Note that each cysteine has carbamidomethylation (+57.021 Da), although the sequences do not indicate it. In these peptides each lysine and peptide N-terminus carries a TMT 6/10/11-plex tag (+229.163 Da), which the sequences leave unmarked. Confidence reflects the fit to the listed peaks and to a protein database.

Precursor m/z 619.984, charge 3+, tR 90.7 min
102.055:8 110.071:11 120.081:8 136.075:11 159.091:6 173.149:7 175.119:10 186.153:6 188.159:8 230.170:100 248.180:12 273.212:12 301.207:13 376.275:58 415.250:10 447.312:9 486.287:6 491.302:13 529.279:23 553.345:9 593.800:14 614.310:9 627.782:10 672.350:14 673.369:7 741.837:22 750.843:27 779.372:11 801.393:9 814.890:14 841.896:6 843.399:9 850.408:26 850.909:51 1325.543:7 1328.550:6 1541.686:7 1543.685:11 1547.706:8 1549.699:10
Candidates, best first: unassigned
Measured neutral mass: 1856.930 Da

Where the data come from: The biological material was derived from Mus musculus. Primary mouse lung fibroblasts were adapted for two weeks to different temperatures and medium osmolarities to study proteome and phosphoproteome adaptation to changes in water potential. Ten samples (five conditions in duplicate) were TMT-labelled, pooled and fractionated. Experimental condition: material: primary lung fibroblasts; tmt channels: control, hypoosmotic, hyperosmotic, low temperature, high temperature (duplicates) mixed in one run. Digestion enzyme: trypsin. The measurements used Q Exactive as the mass spectrometer and HCD for fragmentation.